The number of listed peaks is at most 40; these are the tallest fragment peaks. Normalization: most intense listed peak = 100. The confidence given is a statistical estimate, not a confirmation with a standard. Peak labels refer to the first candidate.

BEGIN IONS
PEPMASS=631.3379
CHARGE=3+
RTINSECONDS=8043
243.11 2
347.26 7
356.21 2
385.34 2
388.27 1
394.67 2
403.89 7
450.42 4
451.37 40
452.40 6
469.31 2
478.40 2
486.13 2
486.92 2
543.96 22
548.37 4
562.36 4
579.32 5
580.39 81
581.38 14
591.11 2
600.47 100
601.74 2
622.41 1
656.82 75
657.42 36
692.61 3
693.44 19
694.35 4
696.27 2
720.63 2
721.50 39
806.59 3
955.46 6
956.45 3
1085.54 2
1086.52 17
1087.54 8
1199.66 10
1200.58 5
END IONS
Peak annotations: 600.47 b8++, 580.39 y2, 656.82 b9++, 451.37 y1, 721.50 b10++, 543.96 b7++, 693.44 y3, 1086.52 b7, 581.38 y2 isotope, 1199.66 b8, 1087.54 b7 isotope, 403.89 y4++, 347.26 y3++, 452.40 y1 isotope, 955.46 b6, 1200.58 b8 isotope, 694.35 y3 isotope, 806.59 y4, 956.45 b6 isotope, 478.40 b6++
ID: (tmtpro)-SFN(deam)DDAMLIEK(tmtpro) (prob. 95%)
Molecular formula: C71[13C]14H136N14[15N]4O27S | Calculated monoisotopic mass: 1890.9894 Da | Error: +1.3 ppm | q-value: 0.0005 | Organism: Homo sapiens | Precursor neutral mass: 1890.992 Da | Residues the ladder does not order: S1-A6

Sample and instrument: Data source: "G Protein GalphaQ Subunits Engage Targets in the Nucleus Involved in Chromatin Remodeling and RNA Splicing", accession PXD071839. The sample under study is from Homo sapiens. Conditions of this sample: strain: HEK293A; material: cells; extract: streptavidin pulldown of biotinylated proteins; multiplexed conditions: Galphaq(Q209L)-TurboID, Galphaq(wild type)-TurboID, TurboID-CaaX control. Protease: trypsin. How were the spectra acquired? On Orbitrap Fusion, using CID. Fragment masses are of low resolution, good to about 0.5 m/z.